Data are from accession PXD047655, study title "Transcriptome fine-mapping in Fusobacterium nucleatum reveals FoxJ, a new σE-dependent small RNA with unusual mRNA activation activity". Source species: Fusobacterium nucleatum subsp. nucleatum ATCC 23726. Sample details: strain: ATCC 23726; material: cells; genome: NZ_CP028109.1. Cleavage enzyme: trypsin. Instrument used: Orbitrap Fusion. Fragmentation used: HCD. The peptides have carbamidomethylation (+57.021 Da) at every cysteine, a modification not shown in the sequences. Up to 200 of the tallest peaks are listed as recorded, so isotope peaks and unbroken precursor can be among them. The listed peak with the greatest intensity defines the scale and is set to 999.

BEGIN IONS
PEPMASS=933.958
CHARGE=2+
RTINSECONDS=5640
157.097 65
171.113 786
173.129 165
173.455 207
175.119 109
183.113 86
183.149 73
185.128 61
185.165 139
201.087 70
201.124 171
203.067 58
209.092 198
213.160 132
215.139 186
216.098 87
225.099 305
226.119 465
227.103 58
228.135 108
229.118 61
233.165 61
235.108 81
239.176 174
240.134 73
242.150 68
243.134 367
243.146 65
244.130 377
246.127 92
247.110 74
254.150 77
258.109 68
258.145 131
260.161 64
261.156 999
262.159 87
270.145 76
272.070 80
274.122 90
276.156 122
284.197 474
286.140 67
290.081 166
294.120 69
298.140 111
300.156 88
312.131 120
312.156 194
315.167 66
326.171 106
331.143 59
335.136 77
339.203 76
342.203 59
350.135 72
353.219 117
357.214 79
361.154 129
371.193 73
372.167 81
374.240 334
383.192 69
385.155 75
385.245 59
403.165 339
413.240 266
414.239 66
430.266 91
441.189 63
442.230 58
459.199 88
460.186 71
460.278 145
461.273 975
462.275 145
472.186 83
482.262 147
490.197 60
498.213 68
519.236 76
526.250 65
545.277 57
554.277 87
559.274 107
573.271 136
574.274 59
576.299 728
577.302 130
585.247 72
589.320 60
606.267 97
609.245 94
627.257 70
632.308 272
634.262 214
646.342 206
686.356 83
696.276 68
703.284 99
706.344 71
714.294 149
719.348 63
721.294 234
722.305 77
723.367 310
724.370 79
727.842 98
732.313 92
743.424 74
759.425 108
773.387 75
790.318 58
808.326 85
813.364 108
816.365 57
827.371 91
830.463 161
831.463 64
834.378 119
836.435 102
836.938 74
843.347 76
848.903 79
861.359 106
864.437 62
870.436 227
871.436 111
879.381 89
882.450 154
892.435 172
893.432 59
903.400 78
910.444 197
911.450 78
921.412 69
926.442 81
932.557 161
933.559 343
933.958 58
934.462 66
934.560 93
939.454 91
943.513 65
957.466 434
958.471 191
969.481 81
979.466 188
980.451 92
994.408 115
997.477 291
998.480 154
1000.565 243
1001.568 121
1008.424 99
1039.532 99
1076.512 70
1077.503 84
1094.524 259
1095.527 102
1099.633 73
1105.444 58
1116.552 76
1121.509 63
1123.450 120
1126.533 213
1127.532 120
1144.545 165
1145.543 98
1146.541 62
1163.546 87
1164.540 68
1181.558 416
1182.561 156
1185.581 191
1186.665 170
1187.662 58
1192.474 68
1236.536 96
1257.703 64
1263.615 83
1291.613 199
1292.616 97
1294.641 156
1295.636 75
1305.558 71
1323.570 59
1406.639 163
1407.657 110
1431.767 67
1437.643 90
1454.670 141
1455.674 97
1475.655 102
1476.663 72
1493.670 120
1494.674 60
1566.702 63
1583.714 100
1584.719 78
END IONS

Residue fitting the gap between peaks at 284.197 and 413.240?
The gap equals 129.043 and corresponds to glutamate (E), which has a residue mass of 129.043.

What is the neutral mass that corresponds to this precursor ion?
Result 1865.901 Da; calc: (m/z − 1.00728) × 2.

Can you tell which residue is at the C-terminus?
K, that is, lysine.

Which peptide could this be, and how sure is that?
1. AVIECLSHSFFN[+0.9840]SLNK	confident

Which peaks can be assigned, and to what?
b2	171.113
internal LS-CO	173.129
internal LS-H2O	183.113
internal VI-CO	185.165
internal LS	201.124
internal N[+0.9840]S	203.067
internal VI	213.160
internal IE-CO	215.139
internal SH	225.099
internal LN	228.135
internal SF	235.108
internal IE	243.134
y2-H2O	243.146
y2-NH3	244.130
internal CL-CO	246.127
y2	261.156
y2 13C	262.159
internal EC-H2O	272.070
internal CL	274.122
b3	284.197
internal EC	290.081
internal SHS-H2O	294.120
internal SHS	312.131
internal SLN	315.167
internal VIE	342.203
internal FN[+0.9840]S	350.135
y3-NH3	357.214
internal CLS	361.154
internal HSF	372.167
y3	374.240
internal IEC-H2O	385.155
a4	385.245
internal IEC	403.165
b4	413.240
internal SHSF	459.199
y4	461.273
y4 13C	462.275
internal ECLS	490.197
internal CLSH	498.213
internal HSFF	519.236
a5	545.277
y5-NH3	559.274
b5	573.271
b5 13C	574.274
y5	576.299
y5 13C	577.302
b6	686.356
y6-NH3	706.344
y6	723.367
y6 13C	724.370
y12++	727.842
b7	773.387
y14++	848.903
y7	870.436
y7 13C	871.436
a8	882.450
b8-H2O	892.435
b8-H2O 13C	893.432
b8	910.444
b8 13C	911.450
parent++	933.958
parent++ 13C	934.462
y8-H2O	939.454
y8	957.466
y8 13C	958.471
a9	969.481
b9-H2O	979.466
b9	997.477
b9 13C	998.480
y9-H2O	1076.512
y9-NH3	1077.503
y9	1094.524
y9 13C	1095.527
a10	1116.552
b10-H2O	1126.533
b10-H2O 13C	1127.532
b10	1144.545
b10 13C	1145.543
b10 13C2	1146.541
y10-H2O	1163.546
y10-H2O 13C	1164.540
y10	1181.558
y10 13C	1182.561
a11	1263.615
b11	1291.613
b11 13C	1292.616
y11	1294.641
y11 13C	1295.636
b12	1406.639
y12-NH3	1437.643
y12	1454.670
y12 13C	1455.674
b13-H2O	1475.655
b13-H2O 13C	1476.663
b13	1493.670
b13 13C	1494.674
y13-NH3	1566.702
y13	1583.714
y13 13C	1584.719

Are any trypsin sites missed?
None were missed.

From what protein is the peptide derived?
Glucose-6-phosphate isomerase (pgi, Q8RHH5), residues 90 to 105.